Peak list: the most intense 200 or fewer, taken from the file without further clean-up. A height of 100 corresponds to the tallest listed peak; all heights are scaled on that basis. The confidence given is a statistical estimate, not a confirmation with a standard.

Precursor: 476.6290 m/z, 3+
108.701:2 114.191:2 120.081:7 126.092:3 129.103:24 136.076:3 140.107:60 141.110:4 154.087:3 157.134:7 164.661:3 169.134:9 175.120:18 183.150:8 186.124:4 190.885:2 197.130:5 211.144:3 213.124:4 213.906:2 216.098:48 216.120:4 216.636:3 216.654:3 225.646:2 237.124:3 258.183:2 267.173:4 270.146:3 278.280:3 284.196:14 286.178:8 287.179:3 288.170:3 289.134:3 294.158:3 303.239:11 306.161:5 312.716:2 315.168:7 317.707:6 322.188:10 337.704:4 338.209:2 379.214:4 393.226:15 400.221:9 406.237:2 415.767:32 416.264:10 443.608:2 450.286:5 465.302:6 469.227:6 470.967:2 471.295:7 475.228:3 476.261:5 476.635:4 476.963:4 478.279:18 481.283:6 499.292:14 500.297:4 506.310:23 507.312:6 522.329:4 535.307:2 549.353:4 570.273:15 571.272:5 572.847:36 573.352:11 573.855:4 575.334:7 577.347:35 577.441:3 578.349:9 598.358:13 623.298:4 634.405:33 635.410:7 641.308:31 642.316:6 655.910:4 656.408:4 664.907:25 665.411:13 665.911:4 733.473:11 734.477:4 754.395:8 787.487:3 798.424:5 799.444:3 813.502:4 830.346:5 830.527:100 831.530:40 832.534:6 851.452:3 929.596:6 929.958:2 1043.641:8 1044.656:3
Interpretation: VK[Propionyl]TNVPVKLFAR (highly likely)
Molecular formula: C67H114N18O16
Monoisotopic mass: 1426.8660 Da
Precursor mass error: -0.6 ppm
Backbone bonds with an ion: 10 of 11
Protein: RNA-binding protein Raly (RALY, Q9UKM9)
Residues: 158-169
Taxon: Homo sapiens
Neutral mass: 1426.865 Da
Peak identities: 120.08 = imm F, 169.13 = VP-CO internal, 175.12 = y_1, 197.13 = VP internal, 216.10 = TN internal, 258.18 = K[Propionyl]T-CO internal, 267.17 = b_2-NH3, 284.20 = b_2, 286.18 = K[Propionyl]T internal, 287.18 = K[Propionyl]T internal 13C, 315.17 = TNV internal, 317.71 = y_5^2, 393.23 = y_3, 400.22 = K[Propionyl]TN internal, 415.77 = y_7^2, 443.61 = y_11^3, 465.30 = y_8^2, 471.30 = a_4, 481.28 = b_4-H2O, 499.29 = b_4, 500.30 = b_4 13C, 506.31 = y_4, 507.31 = y_4 13C, 522.33 = y_9^2, 572.85 = y_10^2, 573.35 = y_10^2 13C, 573.86 = y_10^2 13C2, 598.36 = b_5, 634.41 = y_5, 635.41 = y_5 13C, 655.91 = y_11-H2O^2, 656.41 = y_11-H2O^2 13C, 664.91 = y_11^2, 665.41 = y_11^2 13C, 665.91 = y_11^2 13C2, 733.47 = y_6, 734.48 = y_6 13C, 813.50 = y_7-NH3, 830.53 = y_7, 831.53 = y_7 13C, 832.53 = y_7 13C2, 929.60 = y_8, 1043.64 = y_9

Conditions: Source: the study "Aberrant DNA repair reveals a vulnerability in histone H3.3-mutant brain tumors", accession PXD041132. Sampled organism(s): Homo sapiens. Sample details: strain: U2OS; material: cells (histone gel bands from total extract). The peptides come from proteins digested with trypsin. The measurements used Q Exactive HF as the mass spectrometer and HCD for fragmentation.